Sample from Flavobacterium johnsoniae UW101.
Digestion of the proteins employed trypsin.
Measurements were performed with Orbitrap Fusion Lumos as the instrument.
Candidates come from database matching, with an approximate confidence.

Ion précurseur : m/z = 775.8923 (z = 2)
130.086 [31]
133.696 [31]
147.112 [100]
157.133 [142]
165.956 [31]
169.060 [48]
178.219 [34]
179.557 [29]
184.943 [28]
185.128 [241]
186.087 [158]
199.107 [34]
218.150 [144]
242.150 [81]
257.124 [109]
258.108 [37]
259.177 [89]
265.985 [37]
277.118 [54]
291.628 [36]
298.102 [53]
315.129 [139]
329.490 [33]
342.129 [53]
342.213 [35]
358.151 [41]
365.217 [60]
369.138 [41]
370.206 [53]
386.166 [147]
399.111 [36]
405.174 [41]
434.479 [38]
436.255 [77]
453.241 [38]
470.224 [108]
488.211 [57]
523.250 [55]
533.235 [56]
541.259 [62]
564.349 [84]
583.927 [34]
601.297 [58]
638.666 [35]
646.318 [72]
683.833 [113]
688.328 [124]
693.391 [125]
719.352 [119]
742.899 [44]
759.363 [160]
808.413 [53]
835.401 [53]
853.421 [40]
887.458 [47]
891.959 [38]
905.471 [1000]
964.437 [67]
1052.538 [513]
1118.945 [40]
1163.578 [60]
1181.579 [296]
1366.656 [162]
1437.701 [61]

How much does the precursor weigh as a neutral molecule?
The calculation (m/z − 1.00728) × 2 returns 1549.770 Da.

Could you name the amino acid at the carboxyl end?
The residue is lysine (K).

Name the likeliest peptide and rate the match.
IAGQEFPDEKAFAK [0.99]

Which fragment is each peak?
y1-NH3 at 130.086 | y1 at 147.112 | a2 at 157.133 | b2 at 185.128 | int(GQ) at 186.087 | y2 at 218.150 | b3 at 242.150 | int(AGQ) at 257.124 | int(QE) at 258.108 | int(EF) at 277.118 | int(GQE) at 315.129 | int(PDE) at 342.129 | a4 at 342.213 | y3 at 365.217 | b4 at 370.206 | int(AGQE) at 386.166 | int(QEF) at 405.174 | y4 at 436.255 | y8++ at 453.241 | int(PDEK) at 470.224 | int(PDEKA) at 541.259 | y5 at 564.349 | b6 at 646.318 | y12++ at 683.833 | int(PDEKAF) at 688.328 | y6 at 693.391 | y13++ at 719.352 | y7 at 808.413 | y8-H2O at 887.458 | y8 at 905.471 | y9 at 1052.538 | y10-H2O at 1163.578 | y10 at 1181.579 | y12 at 1366.656 | y13 at 1437.701

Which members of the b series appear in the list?
b2, b3, b4 and b6.

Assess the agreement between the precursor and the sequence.
Calculated m/z: 775.8961; error: -4.9 ppm.